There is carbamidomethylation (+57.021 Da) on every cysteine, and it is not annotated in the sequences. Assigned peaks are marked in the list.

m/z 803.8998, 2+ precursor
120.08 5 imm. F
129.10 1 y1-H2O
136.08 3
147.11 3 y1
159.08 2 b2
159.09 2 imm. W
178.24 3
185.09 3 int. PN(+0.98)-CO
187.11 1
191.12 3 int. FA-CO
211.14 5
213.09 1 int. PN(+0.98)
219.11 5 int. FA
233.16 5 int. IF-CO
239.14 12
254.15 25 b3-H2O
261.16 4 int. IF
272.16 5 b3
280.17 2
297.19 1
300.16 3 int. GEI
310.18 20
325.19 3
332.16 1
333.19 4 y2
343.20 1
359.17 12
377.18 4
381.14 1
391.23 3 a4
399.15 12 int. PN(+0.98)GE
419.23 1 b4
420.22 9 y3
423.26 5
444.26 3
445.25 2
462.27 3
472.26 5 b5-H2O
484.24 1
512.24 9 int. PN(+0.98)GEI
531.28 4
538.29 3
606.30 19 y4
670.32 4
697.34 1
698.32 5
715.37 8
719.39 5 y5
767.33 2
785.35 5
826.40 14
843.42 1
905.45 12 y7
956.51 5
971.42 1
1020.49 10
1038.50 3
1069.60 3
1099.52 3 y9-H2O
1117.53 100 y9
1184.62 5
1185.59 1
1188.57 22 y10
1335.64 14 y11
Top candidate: GTIFAPN(+0.98)GEIWSWK
Estimated confidence: 99%
Molecular formula: C77H107N17O21
Backbone bonds with an ion: 10 of 13
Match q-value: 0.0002
Stretches of unproven order: G1-T2, P6-N7, G8-E9

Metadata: Species in the dataset: Spodoptera frugiperda and Trichoplusia ni. The sample: strain: High Five; material: cells; extract: tryptic peptides, high pH reversed-phase prefractionated; method: MaxQuant Andromeda peak list, HCD FTMS. Peptides were generated by digestion with trypsin. Fragments with a clear isotope pattern were recalculated as singly charged ions.